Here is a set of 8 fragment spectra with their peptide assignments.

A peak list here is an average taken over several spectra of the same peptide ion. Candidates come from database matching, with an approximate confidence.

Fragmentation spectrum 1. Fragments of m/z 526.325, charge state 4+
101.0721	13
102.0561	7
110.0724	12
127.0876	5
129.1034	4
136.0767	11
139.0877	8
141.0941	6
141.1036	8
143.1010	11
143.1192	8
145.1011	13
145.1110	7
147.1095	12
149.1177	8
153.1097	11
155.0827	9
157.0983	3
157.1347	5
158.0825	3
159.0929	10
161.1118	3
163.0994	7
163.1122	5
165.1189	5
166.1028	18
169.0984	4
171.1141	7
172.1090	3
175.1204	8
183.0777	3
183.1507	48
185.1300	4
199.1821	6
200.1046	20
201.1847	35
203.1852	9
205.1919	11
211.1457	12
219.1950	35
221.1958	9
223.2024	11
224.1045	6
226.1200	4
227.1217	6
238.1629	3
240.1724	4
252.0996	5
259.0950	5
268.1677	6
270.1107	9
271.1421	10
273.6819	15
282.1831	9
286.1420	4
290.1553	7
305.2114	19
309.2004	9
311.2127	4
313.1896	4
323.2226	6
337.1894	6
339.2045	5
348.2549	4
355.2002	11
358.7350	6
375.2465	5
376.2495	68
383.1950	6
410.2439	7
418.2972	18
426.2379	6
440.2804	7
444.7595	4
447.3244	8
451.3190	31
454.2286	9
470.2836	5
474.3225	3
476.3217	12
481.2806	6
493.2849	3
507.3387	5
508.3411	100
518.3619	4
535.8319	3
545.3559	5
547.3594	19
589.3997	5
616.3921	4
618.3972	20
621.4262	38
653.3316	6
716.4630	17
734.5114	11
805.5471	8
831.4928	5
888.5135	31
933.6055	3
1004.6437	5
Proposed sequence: (itraq8)-AVAAVN(deam)GPIAQALIGK(itraq8) [very high, 99%]
Assignments: 451.3190 y1 +K(itraq8), 508.3411 y2 +G, 621.4262 y3 +I, 311.2127 y3^2+, 734.5114 y4 +L, 805.5471 y5 +A, 933.6055 y6 +Q, 1004.6437 y7 +A, 376.2495 b1 +(itraq8)-A, 716.4630 b5, 831.4928 b6 +N(deam), 888.5135 b7 +G, 348.2549 a1, 447.3244 a2, 518.3619 a3, 268.1677 int(GPI), 270.1107 int(N(deam)GP), 271.1421 int(AQA), 282.1831 int(PIA), 286.1420 int(AVN(deam)), 313.1896 int(IAQ), 339.2045 int(GPIA), 383.1950 int(N(deam)GPI), 410.2439 int(PIAQ), 481.2806 int(PIAQA), 101.0721 imm Q, 305.2114 tag ion

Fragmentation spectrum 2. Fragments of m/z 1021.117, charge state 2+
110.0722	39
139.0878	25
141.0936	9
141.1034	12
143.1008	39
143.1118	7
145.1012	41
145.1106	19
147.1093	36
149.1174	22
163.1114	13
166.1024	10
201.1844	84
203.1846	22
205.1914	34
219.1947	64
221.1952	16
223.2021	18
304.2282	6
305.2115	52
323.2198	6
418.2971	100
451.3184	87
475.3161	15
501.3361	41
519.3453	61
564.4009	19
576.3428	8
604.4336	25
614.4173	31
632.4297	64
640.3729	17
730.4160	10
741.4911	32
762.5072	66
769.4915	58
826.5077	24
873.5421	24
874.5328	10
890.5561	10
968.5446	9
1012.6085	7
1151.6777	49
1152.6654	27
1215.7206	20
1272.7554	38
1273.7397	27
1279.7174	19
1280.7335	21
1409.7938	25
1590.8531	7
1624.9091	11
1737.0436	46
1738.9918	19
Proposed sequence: (itraq8)-ITLHGPLDQPTLK(itraq8) [very high, 99%]
Assignments: 451.3184 y1 +K(itraq8), 564.4009 y2 +L, 762.5072 y4 +PT, 890.5561 y5 +Q, 1215.7206 y8 +PLD, 1272.7554 y9 +G, 1409.7938 y10 +H, 418.2971 b1 +(itraq8)-I, 519.3453 b2 +T, 632.4297 b3 +L, 769.4915 b4 +H, 826.5077 b5 +G, 1151.6777 b8 +PLD, 576.3428 b8^2+, 1279.7174 b9 +Q, 640.3729 b9^2+, 873.5421 y5-NH3, 501.3361 b2-H2O, 614.4173 b3-H2O, 730.4160 b11-H2O^2+, 604.4336 a3, 741.4911 a4, 1012.6085 precursor-NH3^2+, 110.0722 imm H, 305.2115 tag ion, 874.5328 y5-NH3 isotope, 1152.6654 b8 isotope, 1273.7397 y9 isotope, 1280.7335 b9 isotope

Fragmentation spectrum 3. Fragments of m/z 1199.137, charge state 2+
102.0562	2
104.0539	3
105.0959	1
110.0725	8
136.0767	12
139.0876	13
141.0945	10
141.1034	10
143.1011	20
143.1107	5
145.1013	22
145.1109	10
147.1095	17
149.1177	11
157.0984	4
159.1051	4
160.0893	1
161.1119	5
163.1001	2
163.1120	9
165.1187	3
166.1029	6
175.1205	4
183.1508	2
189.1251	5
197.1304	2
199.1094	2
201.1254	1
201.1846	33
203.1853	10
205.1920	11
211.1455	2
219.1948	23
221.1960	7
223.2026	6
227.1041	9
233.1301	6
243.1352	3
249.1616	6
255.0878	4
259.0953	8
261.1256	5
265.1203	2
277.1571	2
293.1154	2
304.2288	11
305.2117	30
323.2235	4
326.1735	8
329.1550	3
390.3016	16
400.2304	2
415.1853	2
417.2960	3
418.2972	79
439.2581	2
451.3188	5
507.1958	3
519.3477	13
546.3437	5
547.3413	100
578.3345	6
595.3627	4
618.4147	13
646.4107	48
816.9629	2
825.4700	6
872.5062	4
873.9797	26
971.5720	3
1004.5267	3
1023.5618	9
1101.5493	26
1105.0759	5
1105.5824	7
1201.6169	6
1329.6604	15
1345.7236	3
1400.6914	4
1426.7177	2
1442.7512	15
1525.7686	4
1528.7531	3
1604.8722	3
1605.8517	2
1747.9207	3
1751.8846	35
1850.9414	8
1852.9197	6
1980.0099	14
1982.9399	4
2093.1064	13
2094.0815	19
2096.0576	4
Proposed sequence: (itraq8)-IEVPEVLRPYMN(deam)GLEYIG [high, 90%]
Assignments: 189.1251 y2 +IG, 1426.7177 y12, 1525.7686 y13 +V, 1751.8846 y15 +PE, 1850.9414 y16 +V, 1980.0099 y17 +E, 418.2972 b1 +(itraq8)-I, 547.3413 b2 +E, 646.4107 b3 +V, 872.5062 b5 +PE, 971.5720 b6 +V, 873.9797 b12^2+, 1023.5618 b15^2+ +GLE, 1105.0759 b16^2+ +Y, 390.3016 a1, 519.3477 a2, 618.4147 a3, 197.1304 int(VP), 199.1094 int(PE-CO), 227.1041 int(PE), 233.1301 int(PY-CO), 243.1352 int(LE), 249.1616 int(YI-CO), 261.1256 int(PY), 265.1203 int(EY-CO), 277.1571 int(YI), 293.1154 int(EY), 326.1735 int(EVP), 415.1853 int(N(deam)GLE), 439.2581 int(PEVL), 507.1958 int(PYMN(deam)), 595.3627 int(PEVLR), 102.0562 imm E, 104.0539 imm M, 136.0767 imm Y, 305.2117 tag ion, 1105.5824 b16^2+ isotope

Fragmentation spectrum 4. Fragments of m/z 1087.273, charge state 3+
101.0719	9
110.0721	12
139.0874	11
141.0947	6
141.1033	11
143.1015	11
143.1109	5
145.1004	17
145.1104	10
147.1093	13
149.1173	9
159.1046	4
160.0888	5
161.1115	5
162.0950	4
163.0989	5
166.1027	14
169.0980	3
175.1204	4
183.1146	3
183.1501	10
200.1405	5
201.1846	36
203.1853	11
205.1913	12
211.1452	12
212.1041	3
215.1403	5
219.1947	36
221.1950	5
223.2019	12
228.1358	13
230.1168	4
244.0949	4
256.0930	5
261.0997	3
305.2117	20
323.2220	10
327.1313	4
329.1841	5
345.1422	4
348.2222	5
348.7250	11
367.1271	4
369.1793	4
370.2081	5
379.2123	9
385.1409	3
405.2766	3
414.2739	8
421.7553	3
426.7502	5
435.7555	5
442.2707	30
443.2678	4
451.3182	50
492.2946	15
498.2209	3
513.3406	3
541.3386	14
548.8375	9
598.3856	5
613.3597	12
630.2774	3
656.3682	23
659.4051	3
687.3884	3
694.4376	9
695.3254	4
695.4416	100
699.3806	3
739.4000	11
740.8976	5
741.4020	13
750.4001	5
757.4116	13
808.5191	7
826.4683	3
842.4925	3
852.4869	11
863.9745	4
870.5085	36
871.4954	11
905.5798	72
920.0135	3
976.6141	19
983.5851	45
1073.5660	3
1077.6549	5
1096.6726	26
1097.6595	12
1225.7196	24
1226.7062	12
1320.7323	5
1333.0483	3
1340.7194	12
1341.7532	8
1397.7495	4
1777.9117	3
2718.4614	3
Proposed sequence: (itraq8)-HVDTILLEN(deam)GTLNLTDQTAPLPFK(itraq8) [very high, 99%]
Assignments: 451.3182 y1 +K(itraq8), 598.3856 y2 +F, 695.4416 y3 +P, 348.2222 y3^2+, 808.5191 y4 +L, 905.5798 y5 +P, 976.6141 y6 +A, 1077.6549 y7 +T, 1320.7323 y9 +DQ, 442.2707 b1 +(itraq8)-H, 541.3386 b2 +V, 656.3682 b3 +D, 757.4116 b4 +T, 379.2123 b4^2+, 870.5085 b5 +I, 435.7555 b5^2+, 983.5851 b6 +L, 492.2946 b6^2+, 1096.6726 b7 +L, 548.8375 b7^2+, 1225.7196 b8 +E, 613.3597 b8^2+, 1340.7194 b9 +N(deam), 1397.7495 b10 +G, 699.3806 b10^2+, 920.0135 b14^2+, 1073.5660 y17-H2O^2+, 739.4000 b4-H2O, 370.2081 b4-H2O^2+, 852.4869 b5-H2O, 426.7502 b5-H2O^2+, 740.8976 b11-H2O^2+, 741.4020 b11-NH3^2+, 414.2739 a1, 513.3406 a2, 842.4925 a5, 141.1033 int(AP-CO), 169.0980 int(AP), 183.1501 int(PL-CO), 200.1405 int(LN-CO), 211.1452 int(PL), 212.1041 int(QT-H2O), 215.1403 int(TI), 228.1358 int(LN), 230.1168 int(QT), 244.0949 int(DQ), 327.1313 int(TDQ-H2O), 329.1841 int(TLN), 345.1422 int(TDQ), 101.0719 imm Q, 110.0721 imm H, 305.2117 tag ion, 443.2678 b1 isotope, 1097.6595 b7 isotope, 1226.7062 b8 isotope

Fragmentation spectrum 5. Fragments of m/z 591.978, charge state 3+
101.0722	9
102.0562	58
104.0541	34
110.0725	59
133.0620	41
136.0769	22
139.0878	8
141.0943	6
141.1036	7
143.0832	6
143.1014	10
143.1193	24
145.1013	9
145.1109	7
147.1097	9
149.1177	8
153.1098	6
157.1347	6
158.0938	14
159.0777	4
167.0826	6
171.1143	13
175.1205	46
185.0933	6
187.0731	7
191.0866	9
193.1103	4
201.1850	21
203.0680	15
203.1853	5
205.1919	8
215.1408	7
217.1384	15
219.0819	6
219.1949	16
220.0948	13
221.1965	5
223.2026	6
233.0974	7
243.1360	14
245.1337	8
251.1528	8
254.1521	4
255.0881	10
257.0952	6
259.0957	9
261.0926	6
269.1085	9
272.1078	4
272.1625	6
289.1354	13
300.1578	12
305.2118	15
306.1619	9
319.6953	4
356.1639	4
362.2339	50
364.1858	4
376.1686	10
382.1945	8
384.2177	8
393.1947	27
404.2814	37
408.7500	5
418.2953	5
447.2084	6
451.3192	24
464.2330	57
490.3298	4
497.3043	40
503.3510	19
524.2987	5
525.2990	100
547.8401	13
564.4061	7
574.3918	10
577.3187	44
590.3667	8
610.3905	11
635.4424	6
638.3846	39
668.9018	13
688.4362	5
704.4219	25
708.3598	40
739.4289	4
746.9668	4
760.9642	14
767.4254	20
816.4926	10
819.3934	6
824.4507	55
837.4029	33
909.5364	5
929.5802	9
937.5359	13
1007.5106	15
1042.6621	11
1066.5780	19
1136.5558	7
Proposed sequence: (itraq8)-GYIEGLEMLASMR [very high, 99%]
Assignments: 175.1205 y1 +R, 306.1619 y2 +M, 393.1947 y3 +S, 464.2330 y4 +A, 577.3187 y5 +L, 708.3598 y6 +M, 837.4029 y7 +E, 1007.5106 y9 +GL, 1136.5558 y10 +E, 362.2339 b1 +(itraq8)-G, 525.2990 b2 +Y, 638.3846 b3 +I, 767.4254 b4 +E, 824.4507 b5 +G, 937.5359 b6 +L, 1066.5780 b7 +E, 158.0938 y1-NH3, 289.1354 y2-NH3, 376.1686 y3-NH3, 447.2084 y4-NH3, 819.3934 y7-H2O, 497.3043 a2, 610.3905 a3, 739.4289 a4, 909.5364 a6, 143.1193 int(GL-CO), 159.0777 int(AS), 171.1143 int(GL), 187.0731 int(EG), 191.0866 int(SM-CO), 215.1408 int(IE-CO), 217.1384 int(ML-CO), 219.0819 int(SM), 233.0974 int(EM-CO), 243.1360 int(IE), 245.1337 int(ML), 254.1521 int(LAS-H2O), 261.0926 int(EM), 272.1625 int(LAS), 300.1578 int(IEG), 102.0562 imm E, 104.0541 imm M, 136.0769 imm Y, 305.2118 tag ion

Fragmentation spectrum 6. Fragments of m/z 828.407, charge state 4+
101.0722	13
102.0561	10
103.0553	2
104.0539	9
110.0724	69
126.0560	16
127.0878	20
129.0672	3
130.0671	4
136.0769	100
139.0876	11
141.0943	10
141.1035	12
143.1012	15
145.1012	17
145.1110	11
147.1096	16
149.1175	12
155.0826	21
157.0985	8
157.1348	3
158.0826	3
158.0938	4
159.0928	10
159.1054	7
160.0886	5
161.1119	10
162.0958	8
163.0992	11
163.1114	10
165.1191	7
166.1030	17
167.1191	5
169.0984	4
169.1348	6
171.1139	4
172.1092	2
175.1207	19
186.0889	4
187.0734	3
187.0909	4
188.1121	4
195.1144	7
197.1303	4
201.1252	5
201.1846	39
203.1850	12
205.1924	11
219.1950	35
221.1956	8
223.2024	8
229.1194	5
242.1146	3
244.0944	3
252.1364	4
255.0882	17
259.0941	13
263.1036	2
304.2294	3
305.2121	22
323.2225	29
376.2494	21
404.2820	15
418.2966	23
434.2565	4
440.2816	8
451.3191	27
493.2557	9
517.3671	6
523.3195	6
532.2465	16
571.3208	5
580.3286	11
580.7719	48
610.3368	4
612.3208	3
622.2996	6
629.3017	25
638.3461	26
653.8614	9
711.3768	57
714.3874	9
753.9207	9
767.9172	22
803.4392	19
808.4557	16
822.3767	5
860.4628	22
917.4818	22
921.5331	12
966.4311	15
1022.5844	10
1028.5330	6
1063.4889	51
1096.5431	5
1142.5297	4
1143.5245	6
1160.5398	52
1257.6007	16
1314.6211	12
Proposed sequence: (itraq8)-AFDLGITHFDLANNYGPPPGSAEENFGR [very high, 99%]
Assignments: 175.1207 y1 +R, 493.2557 y4 +NFG, 622.2996 y5 +E, 822.3767 y7 +AE, 966.4311 y9 +GS, 1063.4889 y10 +P, 532.2465 y10^2+, 1160.5398 y11 +P, 580.7719 y11^2+, 1257.6007 y12 +P, 629.3017 y12^2+, 1314.6211 y13 +G, 376.2494 b1 +(itraq8)-A, 523.3195 b2 +F, 638.3461 b3 +D, 808.4557 b5 +LG, 921.5331 b6 +I, 1022.5844 b7 +T, 580.3286 b8^2+ +H, 653.8614 b9^2+ +F, 711.3768 b10^2+ +D, 767.9172 b11^2+ +L, 803.4392 b12^2+ +A, 860.4628 b13^2+ +N, 917.4818 b14^2+ +N, 158.0938 y1-NH3, 1142.5297 y11-H2O, 1143.5245 y11-NH3, 571.3208 b8-H2O^2+, 127.0878 int(GP-CO), 155.0826 int(GP), 167.1191 int(PP-CO), 171.1139 int(LG), 186.0889 int(AN), 195.1144 int(PP), 201.1252 int(DL-CO), 229.1194 int(DL), 242.1146 int(PGS), 244.0944 int(EN), 252.1364 int(GPP), 259.0941 int(EE), 263.1036 int(FD), 102.0561 imm E, 110.0724 imm H, 136.0769 imm Y, 305.2121 tag ion

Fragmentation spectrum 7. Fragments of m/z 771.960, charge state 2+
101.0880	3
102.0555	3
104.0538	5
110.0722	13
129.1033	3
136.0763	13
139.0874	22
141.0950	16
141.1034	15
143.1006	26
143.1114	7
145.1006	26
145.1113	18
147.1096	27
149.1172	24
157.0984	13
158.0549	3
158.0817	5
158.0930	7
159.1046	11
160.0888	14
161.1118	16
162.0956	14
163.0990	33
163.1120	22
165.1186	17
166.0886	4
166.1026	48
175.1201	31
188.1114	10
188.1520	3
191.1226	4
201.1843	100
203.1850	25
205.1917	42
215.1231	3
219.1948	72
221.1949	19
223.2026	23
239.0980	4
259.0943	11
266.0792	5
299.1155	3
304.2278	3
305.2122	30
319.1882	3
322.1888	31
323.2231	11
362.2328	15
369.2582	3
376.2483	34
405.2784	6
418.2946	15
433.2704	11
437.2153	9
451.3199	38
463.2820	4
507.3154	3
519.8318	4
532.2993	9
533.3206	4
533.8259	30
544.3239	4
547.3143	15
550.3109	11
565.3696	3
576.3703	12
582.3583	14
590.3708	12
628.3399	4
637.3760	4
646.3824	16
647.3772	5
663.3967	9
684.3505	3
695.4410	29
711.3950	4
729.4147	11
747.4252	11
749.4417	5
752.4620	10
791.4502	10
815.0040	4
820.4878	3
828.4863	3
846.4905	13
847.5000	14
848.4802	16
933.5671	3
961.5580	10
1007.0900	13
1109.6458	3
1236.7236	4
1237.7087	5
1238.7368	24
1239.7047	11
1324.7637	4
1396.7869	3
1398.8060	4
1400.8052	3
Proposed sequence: (itraq8)-ASSIQGIMK(itraq8) [high, 90%]
Assignments: 451.3199 y1 +K(itraq8), 582.3583 y2 +M, 695.4410 y3 +I, 752.4620 y4 +G, 376.2483 b1 +(itraq8)-A, 463.2820 b2 +S, 550.3109 b3 +S, 663.3967 b4 +I, 791.4502 b5 +Q, 848.4802 b6 +G, 961.5580 b7 +I, 532.2993 b3-H2O, 820.4878 a6, 933.5671 a7, 104.0538 imm M, 305.2122 tag ion

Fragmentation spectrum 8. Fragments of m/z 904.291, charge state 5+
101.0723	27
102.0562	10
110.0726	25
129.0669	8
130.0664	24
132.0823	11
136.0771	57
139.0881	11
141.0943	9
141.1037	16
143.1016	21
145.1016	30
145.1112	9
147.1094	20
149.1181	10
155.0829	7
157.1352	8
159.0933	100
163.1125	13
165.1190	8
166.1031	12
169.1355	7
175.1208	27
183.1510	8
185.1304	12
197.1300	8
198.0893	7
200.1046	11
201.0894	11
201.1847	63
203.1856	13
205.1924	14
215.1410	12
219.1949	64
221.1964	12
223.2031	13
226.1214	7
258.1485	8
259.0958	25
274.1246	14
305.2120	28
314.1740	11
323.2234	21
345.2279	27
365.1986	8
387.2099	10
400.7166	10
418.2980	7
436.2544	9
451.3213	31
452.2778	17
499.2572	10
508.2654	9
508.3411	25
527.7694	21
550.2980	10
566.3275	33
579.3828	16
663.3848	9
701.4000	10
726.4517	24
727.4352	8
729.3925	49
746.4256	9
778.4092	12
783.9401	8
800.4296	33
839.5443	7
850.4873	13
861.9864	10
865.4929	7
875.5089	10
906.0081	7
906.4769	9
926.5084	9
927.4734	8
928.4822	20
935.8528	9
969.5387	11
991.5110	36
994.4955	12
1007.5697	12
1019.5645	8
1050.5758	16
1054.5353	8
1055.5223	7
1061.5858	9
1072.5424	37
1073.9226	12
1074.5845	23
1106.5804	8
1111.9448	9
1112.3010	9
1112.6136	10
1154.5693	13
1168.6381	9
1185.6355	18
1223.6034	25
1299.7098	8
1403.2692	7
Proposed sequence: (itraq8)-FGGYAQSGLLAEITPDK(itraq8)AFQDK(itraq8)LYPFTWDAVR [high, 90%]
Assignments: 175.1208 y1 +R, 345.2279 y3 +AV, 991.5110 y8, 1154.5693 y9 +Y, 850.4873 y11^2+ +K(itraq8)L, 1403.2692 y18^2+, 935.8528 y18^3+, 969.5387 y19^3+ +T, 1073.9226 y22^3+ +AEI, 452.2778 b1 +(itraq8)-F, 566.3275 b3 +GG, 729.3925 b4 +Y, 800.4296 b5 +A, 928.4822 b6 +Q, 1072.5424 b8 +SG, 1185.6355 b9 +L, 1054.5353 b8-H2O, 1055.5223 b8-NH3, 701.4000 a4, 258.1485 int(SGL), 314.1740 int(LAE), 101.0723 imm Q, 102.0562 imm E, 136.0771 imm Y, 159.0933 imm W, 305.2120 tag ion

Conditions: The analysed material came from Escherichia coli. Ions fragmented via HCD.